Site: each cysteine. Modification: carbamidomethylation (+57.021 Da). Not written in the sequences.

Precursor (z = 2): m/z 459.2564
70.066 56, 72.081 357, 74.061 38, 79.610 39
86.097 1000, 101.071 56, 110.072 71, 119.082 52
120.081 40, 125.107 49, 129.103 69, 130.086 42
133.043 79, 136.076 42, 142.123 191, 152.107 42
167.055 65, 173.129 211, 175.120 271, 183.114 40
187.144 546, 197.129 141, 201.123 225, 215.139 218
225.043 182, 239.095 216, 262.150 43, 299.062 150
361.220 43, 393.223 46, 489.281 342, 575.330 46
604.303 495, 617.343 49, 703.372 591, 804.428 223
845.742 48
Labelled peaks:
86.097 → Imm-L/I
703.372 → y6
187.144 → a2
604.303 → y5
72.081 → Imm-V
489.281 → y4
175.120 → y1
201.123 → internal TV
804.428 → y7
215.139 → b2
173.129 → internal TV-CO
197.129 → b2-H2O
101.071 → Imm-Q
262.150 → y2
361.220 → y3
183.114 → internal TV-H2O
74.061 → Imm-T
Possible sequences: {"LTVDQVSR": "near certain, 99%"}
Elemental formula: C38H68N12O14 | Matched intensity: 75% | Bond coverage: 7 of 7 | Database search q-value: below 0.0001 | Neutral mass: 916.498 Da

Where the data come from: Biological source: Microbacterium sp. Protease for the digest: trypsin. Acquisition instrument: Q Exactive HF.